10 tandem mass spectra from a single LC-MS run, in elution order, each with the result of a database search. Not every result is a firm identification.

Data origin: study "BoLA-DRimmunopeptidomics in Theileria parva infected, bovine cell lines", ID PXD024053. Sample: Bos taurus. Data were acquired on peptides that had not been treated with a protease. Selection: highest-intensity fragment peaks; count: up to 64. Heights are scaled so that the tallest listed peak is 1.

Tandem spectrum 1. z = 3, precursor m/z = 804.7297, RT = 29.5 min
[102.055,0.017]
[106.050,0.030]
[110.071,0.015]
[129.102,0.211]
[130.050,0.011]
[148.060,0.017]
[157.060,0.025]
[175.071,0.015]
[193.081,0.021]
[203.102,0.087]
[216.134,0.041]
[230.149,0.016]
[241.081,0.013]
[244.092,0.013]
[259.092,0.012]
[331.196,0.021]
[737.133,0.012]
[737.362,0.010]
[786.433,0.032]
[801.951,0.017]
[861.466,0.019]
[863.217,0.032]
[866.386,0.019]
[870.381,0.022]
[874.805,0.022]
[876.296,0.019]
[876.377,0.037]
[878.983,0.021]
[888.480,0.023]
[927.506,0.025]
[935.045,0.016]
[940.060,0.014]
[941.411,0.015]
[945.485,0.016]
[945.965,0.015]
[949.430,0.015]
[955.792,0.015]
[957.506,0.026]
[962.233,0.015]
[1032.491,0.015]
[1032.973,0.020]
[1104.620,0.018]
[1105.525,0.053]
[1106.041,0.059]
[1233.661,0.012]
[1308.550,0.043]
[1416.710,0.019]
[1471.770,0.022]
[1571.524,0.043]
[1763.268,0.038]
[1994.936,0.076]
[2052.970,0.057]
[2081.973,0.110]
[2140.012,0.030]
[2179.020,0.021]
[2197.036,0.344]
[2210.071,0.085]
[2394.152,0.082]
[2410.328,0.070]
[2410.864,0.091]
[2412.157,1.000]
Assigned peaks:
106.05 → y1
203.10 → y2
331.20 → y3
1104.62 → y11
1233.66 → y12
1471.77 → y14
2052.97 → y19
2140.01 → y20
2197.04 → y21
216.13 → b2
1308.55 → b12
2081.97 → b20
2210.07 → b21
2179.02 → y21-H2O
1032.49 → b20-H2O²⁺
1032.97 → b20-NH3²⁺
2412.16 → precursor
102.06 → imm E
110.07 → imm H
Candidate peptides:
  SKGSYSCEVTHEGSTVTKTVKPS (very likely)

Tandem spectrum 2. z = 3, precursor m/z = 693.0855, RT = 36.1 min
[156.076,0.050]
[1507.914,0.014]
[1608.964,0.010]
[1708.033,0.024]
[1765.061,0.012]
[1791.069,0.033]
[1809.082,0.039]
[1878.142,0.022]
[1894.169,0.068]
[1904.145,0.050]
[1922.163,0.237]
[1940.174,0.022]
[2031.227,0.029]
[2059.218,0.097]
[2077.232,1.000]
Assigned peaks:
156.08 → y1
1507.91 → b12
1608.96 → b13
1708.03 → b14
1809.08 → b15
1922.16 → b16
1791.07 → b15-H2O
1904.15 → b16-H2O
1894.17 → a16
2077.23 → precursor
Candidate peptides:
  VARRLIWEKNLKTVTLH (very likely)

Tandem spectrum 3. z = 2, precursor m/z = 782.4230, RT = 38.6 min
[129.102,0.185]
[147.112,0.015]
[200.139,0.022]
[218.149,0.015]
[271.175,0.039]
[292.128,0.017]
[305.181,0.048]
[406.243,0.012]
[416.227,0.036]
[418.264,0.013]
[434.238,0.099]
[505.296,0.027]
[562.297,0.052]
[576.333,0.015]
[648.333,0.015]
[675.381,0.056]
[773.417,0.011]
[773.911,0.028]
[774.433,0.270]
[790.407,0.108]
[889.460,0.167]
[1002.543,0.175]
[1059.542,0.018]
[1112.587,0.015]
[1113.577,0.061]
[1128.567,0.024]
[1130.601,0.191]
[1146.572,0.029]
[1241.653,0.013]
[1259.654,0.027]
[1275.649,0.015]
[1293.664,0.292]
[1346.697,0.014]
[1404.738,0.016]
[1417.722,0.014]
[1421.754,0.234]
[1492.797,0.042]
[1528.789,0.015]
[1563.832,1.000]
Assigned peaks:
147.11 → y1
218.15 → y2
305.18 → y3
418.26 → y4
505.30 → y5
576.33 → y6
774.43 → y8
889.46 → y9
1002.54 → y10
1130.60 → y11
1293.66 → y12
1421.75 → y13
1492.80 → y14
271.18 → b3
434.24 → b4
562.30 → b5
675.38 → b6
790.41 → b7
1059.54 → b10
1146.57 → b11
1259.65 → b12
1346.70 → b13
1417.72 → b14
129.10 → y1-H2O
200.14 → y2-H2O
1112.59 → y11-H2O
1113.58 → y11-NH3
1275.65 → y12-H2O
1404.74 → y13-NH3
416.23 → b4-H2O
1128.57 → b11-H2O
1241.65 → b12-H2O
406.24 → a4
773.42 → precursor-H2O²⁺
773.91 → precursor-NH3²⁺
1563.83 → precursor
292.13 → int(YQ)
Candidate peptides:
  AAKYQLDPTASISAK (near certain)

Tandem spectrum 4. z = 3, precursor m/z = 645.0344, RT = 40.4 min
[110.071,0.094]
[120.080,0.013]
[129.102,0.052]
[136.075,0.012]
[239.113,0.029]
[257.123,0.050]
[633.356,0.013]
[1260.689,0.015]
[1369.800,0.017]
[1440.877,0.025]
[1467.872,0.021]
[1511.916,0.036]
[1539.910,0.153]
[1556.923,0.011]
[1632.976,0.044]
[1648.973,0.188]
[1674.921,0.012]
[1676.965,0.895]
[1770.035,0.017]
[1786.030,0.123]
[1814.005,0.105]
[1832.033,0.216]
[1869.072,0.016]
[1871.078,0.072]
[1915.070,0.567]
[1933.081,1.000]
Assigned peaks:
257.12 → y2
1369.80 → b11
1539.91 → b13
1676.97 → b14
239.11 → y2-H2O
1674.92 → y14-NH3
1511.92 → a13
1648.97 → a14
1933.08 → precursor
110.07 → imm H
120.08 → imm F
Candidate peptides:
  LQIFRRLSNLQVAHHT (very likely)

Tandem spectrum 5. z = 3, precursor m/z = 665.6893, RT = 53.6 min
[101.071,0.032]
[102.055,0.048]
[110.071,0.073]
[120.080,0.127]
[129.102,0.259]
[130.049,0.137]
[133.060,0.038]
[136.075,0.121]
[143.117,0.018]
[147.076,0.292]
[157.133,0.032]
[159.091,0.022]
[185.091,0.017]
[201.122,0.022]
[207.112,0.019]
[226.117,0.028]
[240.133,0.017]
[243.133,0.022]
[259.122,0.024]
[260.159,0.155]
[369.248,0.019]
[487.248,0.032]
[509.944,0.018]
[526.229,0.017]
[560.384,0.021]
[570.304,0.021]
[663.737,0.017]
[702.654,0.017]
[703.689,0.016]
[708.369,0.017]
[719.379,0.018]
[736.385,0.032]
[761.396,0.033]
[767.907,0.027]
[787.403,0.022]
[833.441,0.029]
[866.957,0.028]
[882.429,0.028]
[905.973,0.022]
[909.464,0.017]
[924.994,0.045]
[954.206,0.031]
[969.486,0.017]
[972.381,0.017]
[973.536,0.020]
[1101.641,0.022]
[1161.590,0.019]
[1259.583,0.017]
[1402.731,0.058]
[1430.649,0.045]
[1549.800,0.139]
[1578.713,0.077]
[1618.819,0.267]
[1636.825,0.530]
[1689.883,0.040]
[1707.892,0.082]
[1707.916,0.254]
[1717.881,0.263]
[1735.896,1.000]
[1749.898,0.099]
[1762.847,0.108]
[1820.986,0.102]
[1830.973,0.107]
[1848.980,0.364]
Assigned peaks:
147.08 → y1
260.16 → y2
905.97 → y15²⁺
973.54 → b8
1101.64 → b9
1402.73 → b12
1549.80 → b13
1636.83 → b14
1735.90 → b15
1848.98 → b16
924.99 → b16²⁺
130.05 → y1-NH3
243.13 → y2-NH3
1618.82 → b14-H2O
1717.88 → b15-H2O
1830.97 → b16-H2O
157.13 → a2
1707.89 → a15
1820.99 → a16
101.07 → imm Q
102.06 → imm E
120.08 → imm F
Candidate peptides:
  ALDKFLREKDGEFSVLQ (near certain)

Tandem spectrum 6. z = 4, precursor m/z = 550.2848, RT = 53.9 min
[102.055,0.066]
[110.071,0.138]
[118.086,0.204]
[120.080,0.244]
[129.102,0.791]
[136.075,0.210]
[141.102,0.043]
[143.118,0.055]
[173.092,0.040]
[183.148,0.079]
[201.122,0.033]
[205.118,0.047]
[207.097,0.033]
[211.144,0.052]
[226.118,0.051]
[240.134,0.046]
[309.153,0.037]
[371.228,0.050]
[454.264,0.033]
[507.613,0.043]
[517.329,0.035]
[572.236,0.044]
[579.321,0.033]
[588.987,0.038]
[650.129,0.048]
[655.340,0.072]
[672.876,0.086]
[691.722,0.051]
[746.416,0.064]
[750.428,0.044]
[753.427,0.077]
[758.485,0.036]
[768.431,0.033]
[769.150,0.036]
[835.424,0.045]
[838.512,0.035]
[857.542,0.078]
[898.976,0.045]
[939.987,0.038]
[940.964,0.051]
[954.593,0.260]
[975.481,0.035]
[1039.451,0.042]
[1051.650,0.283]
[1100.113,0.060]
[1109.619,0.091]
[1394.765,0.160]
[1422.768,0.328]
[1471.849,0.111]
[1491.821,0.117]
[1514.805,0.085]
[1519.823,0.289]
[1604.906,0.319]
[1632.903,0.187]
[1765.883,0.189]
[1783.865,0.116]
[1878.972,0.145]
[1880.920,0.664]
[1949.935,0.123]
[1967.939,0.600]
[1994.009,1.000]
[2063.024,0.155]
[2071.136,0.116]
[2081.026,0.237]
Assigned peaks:
118.09 → y1
205.12 → y2
211.14 → b2
454.26 → b4
1422.77 → b12
1519.82 → b13
1632.90 → b14
1878.97 → b16
939.99 → b16²⁺
1994.01 → b17
2081.03 → b18
2063.02 → b18-H2O
183.15 → a2
1394.77 → a12
1491.82 → a13
1604.91 → a14
572.24 → int(PLMDD)
110.07 → imm H
120.08 → imm F
Candidate peptides:
  LPDKTLQFVKDHPLMDDSV (very likely)

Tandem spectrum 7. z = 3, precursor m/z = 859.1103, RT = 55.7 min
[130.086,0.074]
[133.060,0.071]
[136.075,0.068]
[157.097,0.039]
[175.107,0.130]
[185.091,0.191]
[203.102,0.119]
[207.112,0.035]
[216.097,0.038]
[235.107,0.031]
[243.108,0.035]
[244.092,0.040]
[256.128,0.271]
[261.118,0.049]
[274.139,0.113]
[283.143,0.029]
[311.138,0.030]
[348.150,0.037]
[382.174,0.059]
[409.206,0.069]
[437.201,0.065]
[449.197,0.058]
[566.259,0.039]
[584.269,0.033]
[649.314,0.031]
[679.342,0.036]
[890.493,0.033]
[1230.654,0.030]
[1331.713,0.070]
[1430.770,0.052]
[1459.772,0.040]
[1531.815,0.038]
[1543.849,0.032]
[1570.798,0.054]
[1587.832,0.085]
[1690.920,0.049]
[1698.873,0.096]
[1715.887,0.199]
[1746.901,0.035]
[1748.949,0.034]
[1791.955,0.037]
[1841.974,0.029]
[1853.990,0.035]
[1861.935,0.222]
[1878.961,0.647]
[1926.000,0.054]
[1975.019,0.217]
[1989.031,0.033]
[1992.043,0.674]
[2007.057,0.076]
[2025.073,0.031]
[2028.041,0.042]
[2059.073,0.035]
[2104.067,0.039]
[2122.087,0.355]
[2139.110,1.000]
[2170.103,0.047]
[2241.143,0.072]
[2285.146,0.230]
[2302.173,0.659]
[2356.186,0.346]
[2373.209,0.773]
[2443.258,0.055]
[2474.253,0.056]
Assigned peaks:
133.06 → y1
261.12 → y2
348.15 → y3
449.20 → y4
649.31 → y6
890.49 → y8
1331.71 → y12
1459.77 → y13
1587.83 → y14
1715.89 → y15
1878.96 → y16
1992.04 → y17
2139.11 → y18
2302.17 → y19
2373.21 → y20
2474.25 → y21
203.10 → b2
274.14 → b3
437.20 → b4
584.27 → b5
1570.80 → b13
2028.04 → b17
2443.26 → b21
243.11 → y2-H2O
244.09 → y2-NH3
1698.87 → y15-NH3
1861.94 → y16-NH3
1975.02 → y17-NH3
2122.09 → y18-NH3
2285.15 → y19-NH3
2356.19 → y20-NH3
185.09 → b2-H2O
256.13 → b3-H2O
566.26 → b5-H2O
679.34 → b6-H2O
175.11 → a2
409.21 → a4
207.11 → int(AY-CO)
216.10 → int(SQ)
235.11 → int(AY)
283.14 → int(YF-CO)
311.14 → int(YF)
382.17 → int(AYF)
136.08 → imm Y
Candidate peptides:
  TTAYFLYQQQGRLDKLTVTSQN (near certain)

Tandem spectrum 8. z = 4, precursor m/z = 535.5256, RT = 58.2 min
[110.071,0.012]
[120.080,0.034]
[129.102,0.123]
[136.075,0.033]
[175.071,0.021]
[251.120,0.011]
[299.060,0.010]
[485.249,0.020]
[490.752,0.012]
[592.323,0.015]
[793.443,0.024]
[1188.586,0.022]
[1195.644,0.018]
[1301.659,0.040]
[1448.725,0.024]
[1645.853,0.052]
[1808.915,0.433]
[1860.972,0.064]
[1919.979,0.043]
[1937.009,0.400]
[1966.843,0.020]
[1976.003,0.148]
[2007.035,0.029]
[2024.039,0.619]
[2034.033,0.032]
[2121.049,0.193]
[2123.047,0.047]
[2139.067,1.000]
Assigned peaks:
485.25 → y3
1301.66 → y10
1448.73 → y11
1808.92 → y14
1937.01 → y15
2024.04 → y16
1919.98 → y15-NH3
175.07 → a2
2139.07 → precursor
120.08 → imm F
136.08 → imm Y
Candidate peptides:
  DSKGRFFIDRDGFLFRY (toss-up)
  DSKGRFFLDRDGFLFRY (toss-up)
I/L variants: identical fragment masses.

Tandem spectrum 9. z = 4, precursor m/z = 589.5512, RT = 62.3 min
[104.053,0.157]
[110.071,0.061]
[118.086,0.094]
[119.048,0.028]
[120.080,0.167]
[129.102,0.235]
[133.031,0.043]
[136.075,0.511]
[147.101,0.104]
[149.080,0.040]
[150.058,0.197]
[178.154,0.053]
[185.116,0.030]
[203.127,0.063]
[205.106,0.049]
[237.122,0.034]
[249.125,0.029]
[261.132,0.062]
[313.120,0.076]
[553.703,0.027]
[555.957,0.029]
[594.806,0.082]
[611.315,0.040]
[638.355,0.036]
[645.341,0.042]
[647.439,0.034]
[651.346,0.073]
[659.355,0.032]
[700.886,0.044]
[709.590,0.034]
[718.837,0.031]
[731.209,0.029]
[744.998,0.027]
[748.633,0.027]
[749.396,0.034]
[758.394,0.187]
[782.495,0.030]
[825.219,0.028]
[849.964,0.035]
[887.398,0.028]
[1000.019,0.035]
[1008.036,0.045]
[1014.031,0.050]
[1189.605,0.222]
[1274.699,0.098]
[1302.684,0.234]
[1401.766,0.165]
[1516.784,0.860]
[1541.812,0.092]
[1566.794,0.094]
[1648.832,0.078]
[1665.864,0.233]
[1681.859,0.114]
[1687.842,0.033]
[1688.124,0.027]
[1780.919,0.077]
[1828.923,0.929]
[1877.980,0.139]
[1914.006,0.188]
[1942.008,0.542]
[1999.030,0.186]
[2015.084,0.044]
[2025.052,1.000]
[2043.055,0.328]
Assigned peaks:
150.06 → y1
313.12 → y2
1566.79 → b13
1665.86 → b14
555.96 → b14³⁺
1828.92 → b15
1942.01 → b16
2043.06 → b17
1648.83 → b14-NH3
2025.05 → b17-H2O
1914.01 → a16
104.05 → imm M
110.07 → imm H
120.08 → imm F
136.08 → imm Y
Candidate peptides:
  FPDLHRTIVSERDVYLTYM (very likely)

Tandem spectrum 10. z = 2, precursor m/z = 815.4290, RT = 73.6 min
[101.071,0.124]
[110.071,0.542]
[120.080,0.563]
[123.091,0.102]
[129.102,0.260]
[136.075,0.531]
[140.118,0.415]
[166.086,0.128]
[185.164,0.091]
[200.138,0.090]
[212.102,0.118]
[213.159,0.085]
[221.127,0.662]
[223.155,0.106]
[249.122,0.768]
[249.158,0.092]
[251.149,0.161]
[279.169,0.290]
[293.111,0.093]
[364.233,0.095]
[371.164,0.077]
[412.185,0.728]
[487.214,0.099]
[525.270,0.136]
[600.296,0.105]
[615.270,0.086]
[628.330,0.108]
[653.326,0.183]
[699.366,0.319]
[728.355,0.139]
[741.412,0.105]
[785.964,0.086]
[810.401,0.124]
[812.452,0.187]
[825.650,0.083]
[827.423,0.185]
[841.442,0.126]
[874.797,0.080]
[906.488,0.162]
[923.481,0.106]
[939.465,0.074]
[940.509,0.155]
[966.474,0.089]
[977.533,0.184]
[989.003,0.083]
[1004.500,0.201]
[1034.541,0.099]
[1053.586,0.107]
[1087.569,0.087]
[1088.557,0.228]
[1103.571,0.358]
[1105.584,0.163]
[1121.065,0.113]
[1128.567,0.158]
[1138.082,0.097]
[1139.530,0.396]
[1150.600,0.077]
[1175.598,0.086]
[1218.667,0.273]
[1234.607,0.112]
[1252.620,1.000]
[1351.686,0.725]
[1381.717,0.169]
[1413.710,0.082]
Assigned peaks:
166.09 → y1
279.17 → y2
906.49 → y8
977.53 → y9
1105.58 → y10
1218.67 → y11
249.12 → b2
412.19 → b3
525.27 → b4
653.33 → b5
1139.53 → b10
1252.62 → b11
1351.69 → b12
1087.57 → y10-H2O
1088.56 → y10-NH3
1234.61 → b11-H2O
221.13 → a2
185.16 → int(IV-CO)
213.16 → int(IV)
101.07 → imm Q
120.08 → imm F
136.08 → imm Y
Candidate peptides:
  TFYLQADDGKIVIF (near certain)